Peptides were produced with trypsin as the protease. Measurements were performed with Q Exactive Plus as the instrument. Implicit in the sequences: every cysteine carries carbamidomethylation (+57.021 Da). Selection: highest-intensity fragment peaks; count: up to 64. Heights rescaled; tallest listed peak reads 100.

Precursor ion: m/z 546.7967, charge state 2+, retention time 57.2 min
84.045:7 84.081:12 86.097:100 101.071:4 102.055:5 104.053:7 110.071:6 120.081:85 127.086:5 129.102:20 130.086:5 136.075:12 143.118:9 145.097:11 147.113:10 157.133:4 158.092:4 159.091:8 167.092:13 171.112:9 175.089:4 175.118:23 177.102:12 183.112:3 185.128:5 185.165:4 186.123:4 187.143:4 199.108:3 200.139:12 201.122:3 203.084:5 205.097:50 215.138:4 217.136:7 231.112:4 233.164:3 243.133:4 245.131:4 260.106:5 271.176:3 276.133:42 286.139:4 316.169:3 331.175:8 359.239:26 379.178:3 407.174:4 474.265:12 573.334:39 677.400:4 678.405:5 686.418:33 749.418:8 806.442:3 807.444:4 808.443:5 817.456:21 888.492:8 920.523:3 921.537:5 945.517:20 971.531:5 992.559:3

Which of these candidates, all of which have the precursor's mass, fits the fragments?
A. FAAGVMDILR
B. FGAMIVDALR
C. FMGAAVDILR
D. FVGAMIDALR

The peptide is FGAMIVDALR (B). Matches (b and y ions) = 2 for A, 11 for B, 4 for C and 4 for D.

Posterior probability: 0.99
Peaks accounted for: 86.097 immonium L/I; 120.081 immonium F; 205.097 b2; 276.133 b3; 573.334 y5; 686.418 y6; 359.239 y3; 175.118 y1; 817.456 y7; 945.517 y9; 474.265 y4; 177.102 a2; 888.492 y8; 104.053 immonium M; 217.136 MI-CO internal; 203.084 AM internal; 185.128 AL internal; 260.106 GAM internal; 175.089 AM-CO internal; 157.133 AL-CO internal; 286.139 VDA internal; 158.092 y1-NH3; 407.174 b4; 245.131 MI internal; 316.169 AMI internal; 379.178 a4; 271.176 y2-NH3